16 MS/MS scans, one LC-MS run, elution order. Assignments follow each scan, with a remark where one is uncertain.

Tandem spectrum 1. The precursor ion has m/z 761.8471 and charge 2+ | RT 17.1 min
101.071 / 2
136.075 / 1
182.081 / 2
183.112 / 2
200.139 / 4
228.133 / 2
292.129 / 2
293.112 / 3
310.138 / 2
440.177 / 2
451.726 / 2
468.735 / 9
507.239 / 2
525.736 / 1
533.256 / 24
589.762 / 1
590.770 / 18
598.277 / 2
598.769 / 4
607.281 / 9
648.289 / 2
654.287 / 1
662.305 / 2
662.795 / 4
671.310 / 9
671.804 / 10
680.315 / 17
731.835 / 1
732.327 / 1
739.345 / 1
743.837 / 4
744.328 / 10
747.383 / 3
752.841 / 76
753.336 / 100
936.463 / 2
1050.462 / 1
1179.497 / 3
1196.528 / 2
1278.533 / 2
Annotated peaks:
mz,ion
182.081,y1
310.138,y2
936.463,y7
468.735,y7^2+
533.256,y8^2+
590.770,y9^2+
648.289,y10^2+
228.133,b2
507.239,b8^2+
607.281,b10^2+
671.310,b11^2+
292.129,y2-18
293.112,y2-17
1278.533,y10-17
440.177,b4-18
1196.528,b10-17
598.277,b10-18^2+
598.769,b10-17^2+
662.305,b11-18^2+
662.795,b11-17^2+
101.071,a1
200.139,a2
752.841,precursor-18^2+
753.336,precursor-17^2+
136.075,immonium Y
Ranking:
1. QVDDERRNAEQY [0.99]
Neutral mass: 1521.680 Da

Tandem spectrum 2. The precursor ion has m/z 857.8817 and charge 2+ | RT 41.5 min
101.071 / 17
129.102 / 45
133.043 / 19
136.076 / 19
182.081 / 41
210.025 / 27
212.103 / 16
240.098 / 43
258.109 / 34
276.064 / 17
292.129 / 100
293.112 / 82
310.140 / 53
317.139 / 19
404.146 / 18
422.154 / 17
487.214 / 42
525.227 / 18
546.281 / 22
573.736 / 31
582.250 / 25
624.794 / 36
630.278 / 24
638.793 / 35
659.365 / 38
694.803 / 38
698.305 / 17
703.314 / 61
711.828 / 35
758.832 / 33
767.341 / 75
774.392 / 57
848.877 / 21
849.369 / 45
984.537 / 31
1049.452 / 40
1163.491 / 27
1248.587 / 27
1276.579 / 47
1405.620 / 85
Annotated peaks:
mz,ion
182.081,y1
310.140,y2
317.139,b2
546.281,b4
659.365,b5
774.392,b6
1049.452,b8
525.227,b8^2+
1163.491,b9
582.250,b9^2+
1276.579,b10
638.793,b10^2+
1405.620,b11
703.314,b11^2+
767.341,b12^2+
292.129,y2-18
293.112,y2-17
422.154,y3-17
573.736,b9-17^2+
630.278,b10-17^2+
694.803,b11-17^2+
758.832,b12-17^2+
133.043,a1
1248.587,a10
848.877,precursor-18^2+
849.369,precursor-17^2+
240.098,int. EQ-18
258.109,int. EQ
276.064,int. DC[Carbamidomethyl]
101.071,immonium Q
136.076,immonium Y
Ranking:
1. C[Carbamidomethyl]RTKIDC[Carbamidomethyl]DNLEQY [0.99]
Neutral mass: 1713.749 Da

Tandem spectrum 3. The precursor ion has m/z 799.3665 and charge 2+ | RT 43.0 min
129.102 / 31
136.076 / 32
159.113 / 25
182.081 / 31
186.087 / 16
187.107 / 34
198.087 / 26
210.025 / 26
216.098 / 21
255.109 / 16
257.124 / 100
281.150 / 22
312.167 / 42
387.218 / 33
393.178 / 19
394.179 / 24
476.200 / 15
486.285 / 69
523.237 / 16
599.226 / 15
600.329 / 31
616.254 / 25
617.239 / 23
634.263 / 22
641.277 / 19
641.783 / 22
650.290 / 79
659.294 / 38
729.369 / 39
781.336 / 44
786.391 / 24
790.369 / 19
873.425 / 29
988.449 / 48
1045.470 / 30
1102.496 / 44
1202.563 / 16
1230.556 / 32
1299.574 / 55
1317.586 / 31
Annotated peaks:
mz,ion
182.081,y1
281.150,y2
387.218,b3
486.285,b4
600.329,b5
729.369,b6
786.391,b7
873.425,b8
988.449,b9
1045.470,b10
523.237,b10^2+
1102.496,b11
1230.556,b12
1317.586,b13
659.294,b13^2+
1299.574,b13-18
650.290,b13-18^2+
1202.563,a12
790.369,precursor-18^2+
159.113,int. SV-28
186.087,int. GQ
187.107,int. SV
198.087,int. QS-18
216.098,int. QS
136.076,immonium Y
Ranking:
1. RMVVNEGSDGGQSVY [0.99]
Neutral mass: 1596.718 Da

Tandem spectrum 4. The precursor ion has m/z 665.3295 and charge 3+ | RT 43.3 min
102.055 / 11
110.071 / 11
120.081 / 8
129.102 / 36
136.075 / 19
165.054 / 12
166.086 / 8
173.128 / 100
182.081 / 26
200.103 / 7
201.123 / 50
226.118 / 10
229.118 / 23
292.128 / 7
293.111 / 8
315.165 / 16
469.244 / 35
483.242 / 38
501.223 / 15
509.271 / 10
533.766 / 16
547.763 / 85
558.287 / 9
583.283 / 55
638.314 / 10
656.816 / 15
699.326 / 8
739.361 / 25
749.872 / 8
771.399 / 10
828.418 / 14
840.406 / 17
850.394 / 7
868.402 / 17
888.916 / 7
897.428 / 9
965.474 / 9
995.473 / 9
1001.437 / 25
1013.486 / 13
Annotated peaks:
mz,ion
182.081,y1
509.271,y4
638.314,y5
739.361,y6
868.402,y7
840.406,y14^2+
897.428,y15^2+
201.123,b2
315.165,b3
1013.486,b9
292.128,y2-18
293.111,y2-17
850.394,y7-18
888.916,y15-17^2+
995.473,b9-18
173.128,a2
200.103,int. AQ
226.118,int. PQ
699.326,int. PQKDET
102.055,immonium E
136.075,immonium Y
Ranking:
1. SINPQKDETLETEKAQY [0.99]
Neutral mass: 1992.967 Da

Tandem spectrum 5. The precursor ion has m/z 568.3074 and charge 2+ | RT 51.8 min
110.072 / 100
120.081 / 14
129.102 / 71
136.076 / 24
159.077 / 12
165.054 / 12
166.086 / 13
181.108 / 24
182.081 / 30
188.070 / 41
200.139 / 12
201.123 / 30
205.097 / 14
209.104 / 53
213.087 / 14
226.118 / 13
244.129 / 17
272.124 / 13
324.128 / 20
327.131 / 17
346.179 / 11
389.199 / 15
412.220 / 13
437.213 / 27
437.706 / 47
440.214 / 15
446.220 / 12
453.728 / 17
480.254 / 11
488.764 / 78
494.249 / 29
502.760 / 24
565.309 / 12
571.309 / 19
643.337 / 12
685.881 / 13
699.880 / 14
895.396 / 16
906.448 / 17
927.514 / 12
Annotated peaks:
mz,ion
571.309,y5
927.514,y8
209.104,b2
324.128,b3
437.213,b4
565.309,b5
389.199,b7^2+
446.220,b8^2+
502.760,b9^2+
437.706,b8-17^2+
494.249,b9-17^2+
181.108,a2
213.087,int. PD
327.131,int. PDN
440.214,int. PDNI
110.072,immonium H
Ranking:
1. HADIKPDNIL [0.99]
Neutral mass: 1134.600 Da

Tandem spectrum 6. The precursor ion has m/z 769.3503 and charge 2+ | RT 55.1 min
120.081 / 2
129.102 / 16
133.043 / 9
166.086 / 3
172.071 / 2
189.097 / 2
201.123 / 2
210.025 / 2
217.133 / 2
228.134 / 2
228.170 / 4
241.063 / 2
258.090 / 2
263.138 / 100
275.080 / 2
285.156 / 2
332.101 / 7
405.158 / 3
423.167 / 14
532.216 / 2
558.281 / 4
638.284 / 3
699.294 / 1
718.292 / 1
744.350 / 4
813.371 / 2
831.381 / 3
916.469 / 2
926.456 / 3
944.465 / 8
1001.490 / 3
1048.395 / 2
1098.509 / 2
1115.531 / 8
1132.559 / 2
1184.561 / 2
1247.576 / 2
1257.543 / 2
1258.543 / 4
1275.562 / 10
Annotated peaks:
mz,ion
166.086,y1
263.138,y2
423.167,y3
228.170,b2
558.281,b6
744.350,b8
831.381,b9
944.465,b10
1001.490,b11
1115.531,b12
1275.562,b13
638.284,b13^2+
405.158,y3-18
813.371,b9-18
926.456,b10-18
1098.509,b12-17
1257.543,b13-18
1258.543,b13-17
916.469,a10
172.071,int. GN
201.123,int. SI
258.090,int. C[Carbamidomethyl]P
275.080,int. NC[Carbamidomethyl]
285.156,int. IGN
332.101,int. GNC[Carbamidomethyl]
120.081,immonium F
133.043,immonium C(cam)
Ranking:
1. VKAGSDGESIGNC[Carbamidomethyl]PF [0.98]
Neutral mass: 1536.686 Da

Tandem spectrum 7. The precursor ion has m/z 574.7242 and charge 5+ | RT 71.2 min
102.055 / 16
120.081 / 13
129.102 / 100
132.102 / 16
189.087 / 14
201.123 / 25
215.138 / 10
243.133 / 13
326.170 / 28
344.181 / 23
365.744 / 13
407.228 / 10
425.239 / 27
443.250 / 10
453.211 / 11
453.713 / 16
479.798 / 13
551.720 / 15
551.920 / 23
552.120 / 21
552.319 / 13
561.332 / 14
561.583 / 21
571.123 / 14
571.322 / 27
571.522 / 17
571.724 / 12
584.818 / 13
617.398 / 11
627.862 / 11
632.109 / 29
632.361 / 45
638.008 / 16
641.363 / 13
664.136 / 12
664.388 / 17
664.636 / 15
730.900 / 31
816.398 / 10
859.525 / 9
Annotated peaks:
mz,ion
132.102,y1
617.398,y6
365.744,y7^2+
859.525,y8
479.798,y9^2+
730.900,y15^2+
551.720,y27^5+
584.818,b11^2+
641.363,b12^2+
638.008,b19^3+
215.138,y2-18
632.361,b12-18^2+
189.087,a2
571.123,precursor-18^5+
102.055,immonium E
551.920,y27^5+ isotope
552.120,y27^5+ 2nd isotope
552.319,y27^5+ 3rd isotope
571.322,precursor-18^5+ isotope
571.522,precursor-18^5+ 2nd isotope
571.724,precursor-18^5+ 3rd isotope
Ranking:
1. DTKGPEIRTGLIKGSGTAEVELKKGATL [0.90]
Neutral mass: 2868.585 Da

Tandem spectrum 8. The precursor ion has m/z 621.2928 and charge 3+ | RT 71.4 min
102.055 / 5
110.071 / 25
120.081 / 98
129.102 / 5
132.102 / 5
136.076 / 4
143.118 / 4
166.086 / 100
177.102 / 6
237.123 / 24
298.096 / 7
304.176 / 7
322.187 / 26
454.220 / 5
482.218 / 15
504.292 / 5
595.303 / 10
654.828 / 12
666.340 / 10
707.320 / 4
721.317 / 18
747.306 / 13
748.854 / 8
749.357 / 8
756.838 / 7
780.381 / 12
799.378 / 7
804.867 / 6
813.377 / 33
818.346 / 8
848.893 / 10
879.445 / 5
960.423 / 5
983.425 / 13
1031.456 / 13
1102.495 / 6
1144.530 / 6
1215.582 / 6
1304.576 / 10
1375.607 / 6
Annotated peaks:
mz,ion
166.086,y1
237.123,y2
983.425,y9
322.187,b3
482.218,b4
595.303,b5
666.340,b6
780.381,b7
879.445,b8
654.828,b12^2+
748.854,b14^2+
813.377,b15^2+
848.893,b16^2+
304.176,b3-18
804.867,b15-17^2+
454.220,a4
298.096,int. HC[Carbamidomethyl]
102.055,immonium E
110.071,immonium H
120.081,immonium F
749.357,b14^2+ isotope
Ranking:
1. ALHC[Carbamidomethyl]IANVGSREMGEAF [0.99]
Neutral mass: 1860.857 Da

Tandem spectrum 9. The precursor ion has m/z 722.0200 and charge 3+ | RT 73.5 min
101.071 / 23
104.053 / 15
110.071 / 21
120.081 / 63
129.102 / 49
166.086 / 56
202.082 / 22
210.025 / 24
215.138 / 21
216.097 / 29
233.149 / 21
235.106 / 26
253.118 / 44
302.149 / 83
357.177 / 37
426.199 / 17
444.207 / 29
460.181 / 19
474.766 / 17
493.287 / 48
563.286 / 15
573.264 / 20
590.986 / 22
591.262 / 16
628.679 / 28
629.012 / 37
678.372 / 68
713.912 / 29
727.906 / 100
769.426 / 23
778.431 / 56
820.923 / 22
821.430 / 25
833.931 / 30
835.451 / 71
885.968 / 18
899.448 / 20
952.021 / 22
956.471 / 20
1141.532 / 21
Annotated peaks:
mz,ion
166.086,y1
253.118,y2
493.287,b4
833.931,b16^2+
899.448,b17^2+
956.471,b18^2+
235.106,y2-18
120.081,b2-18^2+
101.071,immonium Q
104.053,immonium M
110.071,immonium H
Ranking:
1. KQVHPDTGISSKAM[Oxidation]GIMNSF [0.85]
Neutral mass: 2163.038 Da

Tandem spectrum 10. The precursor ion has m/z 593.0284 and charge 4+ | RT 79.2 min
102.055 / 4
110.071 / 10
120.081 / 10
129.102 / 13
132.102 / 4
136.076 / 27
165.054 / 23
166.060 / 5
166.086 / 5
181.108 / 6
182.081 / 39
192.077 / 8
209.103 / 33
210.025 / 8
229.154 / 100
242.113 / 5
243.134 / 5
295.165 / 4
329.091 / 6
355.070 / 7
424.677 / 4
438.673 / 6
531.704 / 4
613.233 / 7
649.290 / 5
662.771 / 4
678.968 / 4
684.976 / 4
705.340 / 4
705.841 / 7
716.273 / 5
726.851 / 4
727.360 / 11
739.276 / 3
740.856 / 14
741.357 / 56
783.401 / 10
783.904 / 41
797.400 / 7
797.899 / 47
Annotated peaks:
mz,ion
132.102,y1
229.154,y2
209.103,b2
739.276,b7
438.673,b8^2+
531.704,b10^2+
613.233,b11^2+
662.771,b12^2+
181.108,a2
110.071,immonium H
136.076,immonium Y
Ranking:
1. AHTDC[Carbamidomethyl]PGHADYVKNMITGTAPL [0.90]
Neutral mass: 2368.084 Da

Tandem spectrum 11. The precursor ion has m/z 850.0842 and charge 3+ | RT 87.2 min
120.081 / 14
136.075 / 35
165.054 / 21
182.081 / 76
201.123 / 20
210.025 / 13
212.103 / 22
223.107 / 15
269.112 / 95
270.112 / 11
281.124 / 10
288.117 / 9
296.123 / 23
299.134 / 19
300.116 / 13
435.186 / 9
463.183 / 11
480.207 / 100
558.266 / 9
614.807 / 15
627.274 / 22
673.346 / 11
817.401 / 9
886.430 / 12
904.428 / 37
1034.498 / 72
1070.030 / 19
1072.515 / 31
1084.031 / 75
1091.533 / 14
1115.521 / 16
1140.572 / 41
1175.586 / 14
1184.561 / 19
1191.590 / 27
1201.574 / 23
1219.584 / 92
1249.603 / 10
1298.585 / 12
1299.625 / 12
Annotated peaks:
mz,ion
182.081,y1
269.112,y2
1091.533,y10
1249.603,y12
673.346,b7
817.401,b9
904.428,b10
1115.521,b12
558.266,b12^2+
614.807,b13^2+
1084.031,b23^2+
1140.572,b24^2+
201.123,int. VT
212.103,int. PN
281.124,int. SPN-18
299.134,int. SPN
136.075,immonium Y
Ranking:
1. GGRVTAMGSSPNIASAGLSHTDVLSY [0.90]
Neutral mass: 2547.231 Da

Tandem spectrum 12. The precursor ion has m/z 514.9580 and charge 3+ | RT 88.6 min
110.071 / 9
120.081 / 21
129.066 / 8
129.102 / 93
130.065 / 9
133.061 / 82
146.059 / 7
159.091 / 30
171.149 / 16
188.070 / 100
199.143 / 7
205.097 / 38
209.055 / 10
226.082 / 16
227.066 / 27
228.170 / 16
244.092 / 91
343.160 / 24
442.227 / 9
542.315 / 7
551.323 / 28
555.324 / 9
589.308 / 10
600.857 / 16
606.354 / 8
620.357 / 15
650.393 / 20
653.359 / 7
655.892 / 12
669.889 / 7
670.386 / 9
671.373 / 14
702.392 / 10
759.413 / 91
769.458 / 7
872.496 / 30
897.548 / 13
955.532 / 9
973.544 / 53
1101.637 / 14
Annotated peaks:
mz,ion
205.097,y1
589.308,y4
702.392,y5
759.413,y6
872.496,y7
973.544,y8
1101.637,y9
551.323,y9^2+
600.857,y10^2+
650.393,y11^2+
244.092,b2
343.160,b3
442.227,b4
671.373,b6
620.357,b11^2+
669.889,b12^2+
955.532,y8-18
542.315,y9-18^2+
226.082,b2-18
227.066,b2-17
653.359,b6-18
171.149,int. VV-28
199.143,int. VV
228.170,int. VK
159.091,immonium W
670.386,b12^2+ isotope
Ranking:
1. DQVVKTIGLREVW [0.99]
Neutral mass: 1541.852 Da

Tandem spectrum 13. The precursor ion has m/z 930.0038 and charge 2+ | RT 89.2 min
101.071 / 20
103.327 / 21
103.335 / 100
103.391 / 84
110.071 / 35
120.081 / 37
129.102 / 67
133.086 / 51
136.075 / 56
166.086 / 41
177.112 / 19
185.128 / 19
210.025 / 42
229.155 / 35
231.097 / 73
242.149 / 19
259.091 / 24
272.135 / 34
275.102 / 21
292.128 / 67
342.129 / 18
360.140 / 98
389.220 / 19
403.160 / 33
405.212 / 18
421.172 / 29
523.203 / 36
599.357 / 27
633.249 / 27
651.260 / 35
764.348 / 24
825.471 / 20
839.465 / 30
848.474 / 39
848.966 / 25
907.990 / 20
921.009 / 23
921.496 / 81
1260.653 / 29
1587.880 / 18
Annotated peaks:
mz,ion
1260.653,y12
1587.880,y15
272.135,b2
839.465,b16^2+
921.496,precursor-17^2+
136.075,immonium Y
Ranking:
1. RDLTIPGLSPAERSAIY [0.60]
Neutral mass: 1857.993 Da

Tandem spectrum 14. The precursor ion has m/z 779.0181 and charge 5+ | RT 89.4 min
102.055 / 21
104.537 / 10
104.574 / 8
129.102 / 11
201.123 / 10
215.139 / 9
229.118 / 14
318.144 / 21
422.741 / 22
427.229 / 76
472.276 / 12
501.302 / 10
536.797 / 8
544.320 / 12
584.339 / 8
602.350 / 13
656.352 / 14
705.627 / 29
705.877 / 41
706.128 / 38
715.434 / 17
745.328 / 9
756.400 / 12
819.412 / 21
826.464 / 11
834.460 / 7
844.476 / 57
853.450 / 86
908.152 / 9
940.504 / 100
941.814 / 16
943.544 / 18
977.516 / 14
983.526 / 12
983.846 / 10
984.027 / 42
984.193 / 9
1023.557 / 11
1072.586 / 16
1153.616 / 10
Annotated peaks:
mz,ion
544.320,y4
756.400,y6
853.450,y7
427.229,y7^2+
1023.557,y9
1153.616,y20^2+
908.152,y24^3+
940.504,y25^3+
501.302,b5
602.350,b6
715.434,b7
844.476,b8
422.741,b8^2+
943.544,b9
472.276,b9^2+
1072.586,b10
536.797,b10^2+
584.339,b6-18
826.464,b8-18
201.123,int. EV-28
215.139,int. TI
229.118,int. EV
102.055,immonium E
Ranking:
1. TGKTITLEVEPSDTIENVKAKIQDKEGIPPDQQRL [0.90]
Neutral mass: 3890.054 Da

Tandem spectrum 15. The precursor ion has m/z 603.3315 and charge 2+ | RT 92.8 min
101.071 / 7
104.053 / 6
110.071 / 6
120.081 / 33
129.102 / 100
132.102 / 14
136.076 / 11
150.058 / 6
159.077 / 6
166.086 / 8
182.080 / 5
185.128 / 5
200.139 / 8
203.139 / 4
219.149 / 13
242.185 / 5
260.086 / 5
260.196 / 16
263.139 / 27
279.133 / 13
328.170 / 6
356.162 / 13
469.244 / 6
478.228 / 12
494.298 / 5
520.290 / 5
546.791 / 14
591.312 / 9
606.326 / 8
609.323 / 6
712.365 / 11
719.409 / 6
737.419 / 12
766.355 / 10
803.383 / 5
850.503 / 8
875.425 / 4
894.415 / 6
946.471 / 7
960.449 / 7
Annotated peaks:
mz,ion
132.102,y1
260.196,y2
494.298,y4
609.323,y5
737.419,y6
850.503,y7
356.162,b3
469.244,b4
712.365,b6
875.425,b7
946.471,b8
242.185,y2-18
591.312,y5-18
719.409,y6-18
328.170,a3
478.228,int. KDYA
101.071,immonium Q
104.053,immonium M
136.076,immonium Y
Ranking:
1. [Gln->pyro-Glu]-QMILKDYAKL [0.99]
Neutral mass: 1204.648 Da

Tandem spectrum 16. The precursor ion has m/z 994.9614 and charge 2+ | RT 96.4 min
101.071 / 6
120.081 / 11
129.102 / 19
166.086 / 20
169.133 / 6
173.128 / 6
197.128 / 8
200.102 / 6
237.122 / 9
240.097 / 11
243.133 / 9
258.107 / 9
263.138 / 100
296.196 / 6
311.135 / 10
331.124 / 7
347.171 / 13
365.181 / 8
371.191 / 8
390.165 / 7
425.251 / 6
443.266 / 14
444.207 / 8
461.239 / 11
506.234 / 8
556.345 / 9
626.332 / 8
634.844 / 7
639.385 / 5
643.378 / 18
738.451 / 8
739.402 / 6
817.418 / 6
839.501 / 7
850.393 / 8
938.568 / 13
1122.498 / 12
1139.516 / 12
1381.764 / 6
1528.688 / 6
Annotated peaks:
mz,ion
166.086,y1
263.138,y2
461.239,y4
850.393,y7
1139.516,b10
1528.688,b13
1122.498,b10-17
101.071,a1
169.133,int. VP-28
197.128,int. VP
390.165,int. PEY
506.234,int. PDHGV
120.081,immonium F
Ranking:
1. QFTAWPDHGVPEYPTPF [0.90]
Neutral mass: 1987.908 Da
Probable second peptide in the scan: TVKNLSPVVSNELLEQAF/2 at m/z 994.54, with y2 237.122, y3 365.181, b5 556.345, b6 643.378, b8 839.501, b9 938.568, b13 1381.764

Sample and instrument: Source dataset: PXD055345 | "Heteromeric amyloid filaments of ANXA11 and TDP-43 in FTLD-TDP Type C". Organism of origin: Homo sapiens. Sample details: material: prefrontal cortex, sarkosyl-insoluble filament extract; clinical group: FTLD-TDP type C; extract: sarkosyl-insoluble, chymotrypsin digest; fraction: 1. The digesting enzyme was chymotrypsin. MS instrument: Q Exactive Plus | fragmentation: HCD.